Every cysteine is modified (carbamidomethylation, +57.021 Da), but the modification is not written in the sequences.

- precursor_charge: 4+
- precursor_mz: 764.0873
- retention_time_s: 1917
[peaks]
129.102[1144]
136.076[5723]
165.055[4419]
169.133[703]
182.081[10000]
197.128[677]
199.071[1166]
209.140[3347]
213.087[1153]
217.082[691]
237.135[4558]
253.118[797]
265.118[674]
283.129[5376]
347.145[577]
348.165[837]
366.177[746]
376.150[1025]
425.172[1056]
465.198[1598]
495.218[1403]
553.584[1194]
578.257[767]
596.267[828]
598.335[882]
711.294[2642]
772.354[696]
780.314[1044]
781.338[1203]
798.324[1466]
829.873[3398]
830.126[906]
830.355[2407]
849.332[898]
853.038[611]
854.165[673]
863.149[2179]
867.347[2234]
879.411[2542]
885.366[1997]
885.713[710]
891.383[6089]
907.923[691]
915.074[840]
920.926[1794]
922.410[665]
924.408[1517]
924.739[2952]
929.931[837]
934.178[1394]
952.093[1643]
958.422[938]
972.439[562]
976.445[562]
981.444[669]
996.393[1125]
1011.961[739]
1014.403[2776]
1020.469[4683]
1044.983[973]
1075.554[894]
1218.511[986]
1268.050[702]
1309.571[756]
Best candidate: HVEETDSSEPVVEDERLHHDTDDVTY (prob. 99%)
Elemental formula: C127H189N35O53 | Calculated monoisotopic mass: 3052.3170 Da | Precursor mass error: +1.0 ppm | Share of listed intensity explained: 63% | Protein match: Isoform 11 of Aspartyl/asparaginyl beta-hydroxylase (ASPH, Q12797-11) | Protein positions: 213-238
Peaks accounted for: 182.081: y1, 891.383: b23+++, 136.076: imm Y, 283.129: y2, 1020.469: y17++, 237.135: b2, 209.140: a2, 924.739: b24+++ 13C, 1014.403: b9, 711.294: b6, 867.347: b8-H2O, 885.366: b8, 924.408: b24+++, 798.324: b7, 495.218: b4, 199.071: int(TD-H2O), 996.393: b9-H2O, 780.314: b7-H2O, 1044.983: b18++, 348.165: b3-H2O, 596.267: b5, 578.257: b5-H2O, 366.177: b3, 1011.961: y17-NH3++, 169.133: int(PV-CO), 217.082: int(TD), 197.128: int(PV), 265.118: y2-H2O, 922.410: y15++, 853.038: b22+++, 347.145: b6-H2O++, 976.445: b17++

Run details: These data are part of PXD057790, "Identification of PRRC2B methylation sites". Organism of origin: Homo sapiens. Conditions of this sample: strain: HEK 293T; extract: chymotrypsin digest. Enzyme used for proteolysis: chymotrypsin. Peptides were fragmented with HCD and the spectra were recorded on Q Exactive.